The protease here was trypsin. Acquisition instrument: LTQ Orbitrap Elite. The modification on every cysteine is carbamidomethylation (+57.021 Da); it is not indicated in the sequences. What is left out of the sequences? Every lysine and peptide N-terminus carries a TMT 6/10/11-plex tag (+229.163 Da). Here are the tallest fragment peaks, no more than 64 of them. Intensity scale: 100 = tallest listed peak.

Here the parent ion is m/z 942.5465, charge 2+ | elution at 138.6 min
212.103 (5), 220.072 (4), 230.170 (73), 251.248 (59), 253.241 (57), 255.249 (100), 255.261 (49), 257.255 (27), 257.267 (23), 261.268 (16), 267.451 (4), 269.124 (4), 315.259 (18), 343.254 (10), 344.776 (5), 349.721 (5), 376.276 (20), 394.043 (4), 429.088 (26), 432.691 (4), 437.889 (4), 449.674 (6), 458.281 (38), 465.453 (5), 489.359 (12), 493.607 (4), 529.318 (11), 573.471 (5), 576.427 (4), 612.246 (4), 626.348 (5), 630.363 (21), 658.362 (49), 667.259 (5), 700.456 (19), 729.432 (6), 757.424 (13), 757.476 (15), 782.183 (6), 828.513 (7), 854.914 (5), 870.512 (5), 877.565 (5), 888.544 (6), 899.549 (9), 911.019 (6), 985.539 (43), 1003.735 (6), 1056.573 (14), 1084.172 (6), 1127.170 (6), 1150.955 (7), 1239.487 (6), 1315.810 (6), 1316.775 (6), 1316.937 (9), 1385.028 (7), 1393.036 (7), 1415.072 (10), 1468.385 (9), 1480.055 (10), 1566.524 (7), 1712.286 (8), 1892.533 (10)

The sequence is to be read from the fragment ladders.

A neutral mass of 1883.078 Da follows from the precursor at m/z 942.5465 with charge 2+.

The y series is read from the C-terminus and starts from water plus a proton (19.018):
y1 376.276: +357.258 = K(+229.16)
y2 489.359: +113.083 = L/I
y4 700.456: +211.097 = maybe N + P; order not shown
y5 757.476: +57.020 = G
y6 828.513: +71.037 = A
y7 899.549: +71.036 = A
From the last y ion up to MH+: 984.54 = unidentified residues

b series, reading in from the N-terminus, initial value a proton (1.007):
b1 343.254: +342.247 = L/I with the terminal +229.16
b2 458.281: +115.027 = D
b3 529.318: +71.037 = A
b4 658.362: +129.044 = E
b5 757.424: +99.062 = V
b6 870.512: +113.088 = L/I
b7 985.539: +115.027 = D
b8 1056.573: +71.034 = A

Result: LDAEVLDAAG(211.097 Da)LK, incomplete where a mass is shown. Leu and Ile weigh the same, so both are written L.

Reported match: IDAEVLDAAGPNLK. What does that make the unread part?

Gap 211.097 -> PN (211.096)
Its calculated mass is 1883.077 Da, and the precursor gives 1883.078.

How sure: 99%
Peak identities: 230.17 [whole tag], 658.36 [b4], 985.54 [b7], 458.28 [b2], 630.36 [a4], 376.28 [y1], 700.46 [y4], 315.26 [a1], 757.48 [y5], 1056.57 [b8], 757.42 [b5], 489.36 [y2], 529.32 [b3], 343.25 [b1], 899.55 [y7], 828.51 [y6], 729.43 [a5], 870.51 [b6], 269.12 [int GPN]